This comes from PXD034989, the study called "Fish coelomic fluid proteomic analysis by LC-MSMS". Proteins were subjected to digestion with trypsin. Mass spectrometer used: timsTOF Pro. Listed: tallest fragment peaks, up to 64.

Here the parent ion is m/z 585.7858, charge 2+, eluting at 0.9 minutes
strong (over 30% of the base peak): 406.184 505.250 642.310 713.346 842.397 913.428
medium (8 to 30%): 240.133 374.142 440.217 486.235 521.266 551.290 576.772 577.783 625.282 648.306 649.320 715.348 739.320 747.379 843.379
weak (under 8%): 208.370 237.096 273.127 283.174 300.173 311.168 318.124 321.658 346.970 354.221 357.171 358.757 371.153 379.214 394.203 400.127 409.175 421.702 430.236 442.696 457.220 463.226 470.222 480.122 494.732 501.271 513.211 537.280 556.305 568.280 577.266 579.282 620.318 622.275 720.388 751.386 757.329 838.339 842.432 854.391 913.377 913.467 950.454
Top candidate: EKAEAHVAC(+57.02)R 0.99
Elemental formula: C47H79N17O16S; Calculated monoisotopic mass: 1169.5611 Da; Residues whose order the peaks leave open: A8-R10
Identified fragments: b2-H2O at 240.133, b3-H2O at 311.168, y2-NH3 at 318.124, y5++ at 321.658, y3 at 406.184, y7++ at 421.702, b4-H2O at 440.217, y8++ at 457.220, y4 at 505.250, y9++ at 521.266, prec-H2O++ at 576.772, prec-NH3++ at 577.266, y5-NH3 at 625.282, y5 at 642.310, b6-H2O at 648.306, y6 at 713.346, b7-H2O at 747.379, y7 at 842.397, y8 at 913.428